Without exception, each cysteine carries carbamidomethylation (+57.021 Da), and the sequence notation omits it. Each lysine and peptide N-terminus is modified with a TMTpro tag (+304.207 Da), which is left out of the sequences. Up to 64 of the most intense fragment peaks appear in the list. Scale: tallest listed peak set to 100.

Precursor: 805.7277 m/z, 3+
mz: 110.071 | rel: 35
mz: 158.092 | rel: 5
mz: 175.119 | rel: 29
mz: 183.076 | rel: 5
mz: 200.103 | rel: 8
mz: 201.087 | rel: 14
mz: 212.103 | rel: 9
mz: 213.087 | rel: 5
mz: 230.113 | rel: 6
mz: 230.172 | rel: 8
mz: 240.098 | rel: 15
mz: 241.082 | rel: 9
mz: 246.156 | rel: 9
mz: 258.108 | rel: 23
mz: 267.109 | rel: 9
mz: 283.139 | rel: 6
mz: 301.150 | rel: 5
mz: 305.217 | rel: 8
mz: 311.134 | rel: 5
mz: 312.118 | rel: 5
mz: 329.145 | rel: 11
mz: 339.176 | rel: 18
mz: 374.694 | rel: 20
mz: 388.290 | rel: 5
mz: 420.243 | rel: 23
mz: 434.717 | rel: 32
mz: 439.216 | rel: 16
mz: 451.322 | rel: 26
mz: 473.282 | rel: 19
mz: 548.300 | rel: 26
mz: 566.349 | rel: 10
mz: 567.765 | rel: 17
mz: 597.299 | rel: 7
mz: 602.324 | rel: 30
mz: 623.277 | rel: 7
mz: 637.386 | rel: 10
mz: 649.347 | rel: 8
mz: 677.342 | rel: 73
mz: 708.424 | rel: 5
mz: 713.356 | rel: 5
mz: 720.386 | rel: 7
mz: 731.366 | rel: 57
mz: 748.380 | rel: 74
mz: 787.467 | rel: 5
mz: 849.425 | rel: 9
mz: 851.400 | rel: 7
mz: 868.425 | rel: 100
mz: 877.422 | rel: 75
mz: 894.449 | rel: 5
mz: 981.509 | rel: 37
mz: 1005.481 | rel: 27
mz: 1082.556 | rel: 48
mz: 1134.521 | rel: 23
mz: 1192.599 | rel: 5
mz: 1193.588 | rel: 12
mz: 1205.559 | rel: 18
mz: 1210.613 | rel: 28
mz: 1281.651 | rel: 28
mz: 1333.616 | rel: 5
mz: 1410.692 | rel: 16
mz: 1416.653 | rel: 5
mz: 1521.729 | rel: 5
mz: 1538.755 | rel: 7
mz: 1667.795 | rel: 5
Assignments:
ion	m/z
y_1	175.119
y_2	246.156
y_4	473.282
y_5	602.324
y_6	731.366
y_7	868.425
y_7^2	434.717
y_8	981.509
y_9	1082.556
y_10	1210.613
y_11	1281.651
y_12	1410.692
y_13	1538.755
y_14	1667.795
b_1	420.243
b_2	548.300
b_3	677.342
b_4	748.380
b_5	877.422
b_6	1005.481
b_7	1134.521
b_8	1205.559
b_9	1333.616
y_1-17	158.092
y_6-18	713.356
y_7-17	851.400
y_10-18	1192.599
y_10-17	1193.588
y_10-17^2	597.299
y_13-17	1521.729
b_10-18	1416.653
a_3	649.347
a_4	720.386
a_5	849.425
internal EA-18	183.076
internal AQ	200.103
internal EA	201.087
internal QT-18	212.103
internal QT	230.113
internal QE-18	240.098
internal QE	258.108
internal HE	267.109
internal AQT-18	283.139
internal AQT	301.150
internal QEA-18	311.134
internal QEA	329.145
immonium H	110.071
Interpretation: DQEAEQEAQTIHEENIAR
How sure: very strong
Chemical formula: C93[13C]7H160N28[15N]2O39
Theoretical neutral mass: 2414.1634 Da
Error: -0.9 ppm
Share of listed intensity explained: 85%

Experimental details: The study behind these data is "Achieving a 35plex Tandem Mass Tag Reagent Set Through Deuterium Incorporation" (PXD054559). The analysed material came from Homo sapiens. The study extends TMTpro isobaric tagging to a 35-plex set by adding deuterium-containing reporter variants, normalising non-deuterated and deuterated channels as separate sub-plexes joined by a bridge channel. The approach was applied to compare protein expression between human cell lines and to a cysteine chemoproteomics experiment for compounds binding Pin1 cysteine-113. Proteins were proteolysed with trypsin. Note that fragmentation was by HCD.